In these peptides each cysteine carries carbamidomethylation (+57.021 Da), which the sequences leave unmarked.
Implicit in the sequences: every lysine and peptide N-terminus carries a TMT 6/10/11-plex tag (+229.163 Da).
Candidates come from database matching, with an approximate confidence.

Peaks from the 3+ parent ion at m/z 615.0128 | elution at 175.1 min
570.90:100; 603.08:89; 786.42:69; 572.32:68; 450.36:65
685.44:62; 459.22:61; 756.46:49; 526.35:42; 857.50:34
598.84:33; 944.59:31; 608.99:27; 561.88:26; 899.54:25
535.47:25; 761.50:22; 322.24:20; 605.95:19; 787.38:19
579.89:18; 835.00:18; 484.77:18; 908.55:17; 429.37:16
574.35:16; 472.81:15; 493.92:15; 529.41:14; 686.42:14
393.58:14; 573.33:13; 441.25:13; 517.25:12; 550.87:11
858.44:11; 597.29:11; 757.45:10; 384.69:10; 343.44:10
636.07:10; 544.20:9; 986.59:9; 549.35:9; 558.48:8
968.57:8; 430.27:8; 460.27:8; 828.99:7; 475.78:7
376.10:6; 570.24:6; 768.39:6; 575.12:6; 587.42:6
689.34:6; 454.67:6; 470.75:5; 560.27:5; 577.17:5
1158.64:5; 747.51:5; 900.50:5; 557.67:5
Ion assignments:
322.24 → y2 +FR
459.22 → y3 +H
572.32 → y4 +I
685.44 → y5 +L
343.44 → y5++
756.46 → y6 +A
857.50 → y7 +T
429.37 → y7++
944.59 → y8 +S
472.81 → y8++
529.41 → y9++ +L
517.25 → b3 +SLS
574.35 → b4 +G
786.42 → b6 +PD
899.54 → b7 +L
450.36 → b7++
986.59 → b8 +S
493.92 → b8++
544.20 → b9++ +T
1158.64 → b10 +A
579.89 → b10++
761.50 → b13++ +LIH
835.00 → b14++ +F
768.39 → b6-H2O
968.57 → b8-H2O
484.77 → b8-H2O++
535.47 → b9-H2O++
570.90 → b10-H2O++
441.25 → y3-H2O or b7-H2O++
608.99 → precursor-H2O+++
460.27 → y3 isotope
573.33 → y4 isotope
686.42 → y5 isotope
757.45 → y6 isotope
787.38 → b6 isotope
858.44 → y7 isotope
900.50 → b7 isotope
Top candidate: SLSGPDLSTALIHFR
ID confidence: very high
Mods: only the fixed ones
Formula: C80[13C]4H136N21[15N]O24
Explained intensity: 71%
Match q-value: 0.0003
Protein match: Microsomal glutathione S-transferase 1 (Mgst1, P08011)
Residues: 94-108
Cleavage: one end was not made by the enzyme

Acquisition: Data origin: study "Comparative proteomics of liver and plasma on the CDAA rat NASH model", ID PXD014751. Source species: Rattus norvegicus. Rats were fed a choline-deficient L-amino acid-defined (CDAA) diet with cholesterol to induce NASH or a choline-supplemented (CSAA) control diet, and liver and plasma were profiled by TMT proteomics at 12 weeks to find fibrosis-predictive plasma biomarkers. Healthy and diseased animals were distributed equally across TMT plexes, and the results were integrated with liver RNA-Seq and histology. The protein sample was treated with trypsin for digestion. Spectra were acquired by CID fragmentation; the instrument was Orbitrap Fusion Lumos. MS2 resolution: low (0.5 m/z tolerance).